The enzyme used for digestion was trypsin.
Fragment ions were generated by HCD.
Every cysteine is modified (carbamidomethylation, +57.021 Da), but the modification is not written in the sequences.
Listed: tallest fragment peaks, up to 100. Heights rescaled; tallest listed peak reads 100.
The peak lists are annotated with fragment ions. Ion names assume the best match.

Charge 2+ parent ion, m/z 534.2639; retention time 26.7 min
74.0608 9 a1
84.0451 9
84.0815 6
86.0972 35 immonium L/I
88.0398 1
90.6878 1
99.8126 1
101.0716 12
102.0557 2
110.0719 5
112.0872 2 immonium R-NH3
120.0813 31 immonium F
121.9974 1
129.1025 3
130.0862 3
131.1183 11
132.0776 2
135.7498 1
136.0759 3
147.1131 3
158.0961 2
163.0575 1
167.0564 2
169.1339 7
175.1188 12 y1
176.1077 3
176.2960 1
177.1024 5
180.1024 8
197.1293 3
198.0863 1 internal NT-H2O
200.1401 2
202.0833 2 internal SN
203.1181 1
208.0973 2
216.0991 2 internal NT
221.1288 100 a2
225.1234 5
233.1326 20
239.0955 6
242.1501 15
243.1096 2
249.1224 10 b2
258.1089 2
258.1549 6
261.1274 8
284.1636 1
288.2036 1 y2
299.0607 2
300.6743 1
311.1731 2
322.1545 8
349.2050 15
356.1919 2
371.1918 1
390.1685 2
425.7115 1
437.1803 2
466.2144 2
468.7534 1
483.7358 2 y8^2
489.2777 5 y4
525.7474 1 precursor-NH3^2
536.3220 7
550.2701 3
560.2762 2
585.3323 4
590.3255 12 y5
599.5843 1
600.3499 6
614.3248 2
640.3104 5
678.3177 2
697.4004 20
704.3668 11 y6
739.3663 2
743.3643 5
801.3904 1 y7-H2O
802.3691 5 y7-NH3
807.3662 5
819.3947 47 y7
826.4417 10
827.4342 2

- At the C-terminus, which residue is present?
  Arginine, i.e. R.

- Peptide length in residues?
  The peptide has 9 residues.

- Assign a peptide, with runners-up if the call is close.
  1. TFN(+0.98)NTSNLR	90%

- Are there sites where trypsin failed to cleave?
  There are none.

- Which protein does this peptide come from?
  Zinc finger protein 691 (ZNF691, Q5VV52), residues 123 to 131.

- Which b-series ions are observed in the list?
  b2.

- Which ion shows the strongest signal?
  The ion a2 gives the peak at m/z 221.1288; it corresponds to the first 2 residues (TF), charge 1+, minus CO.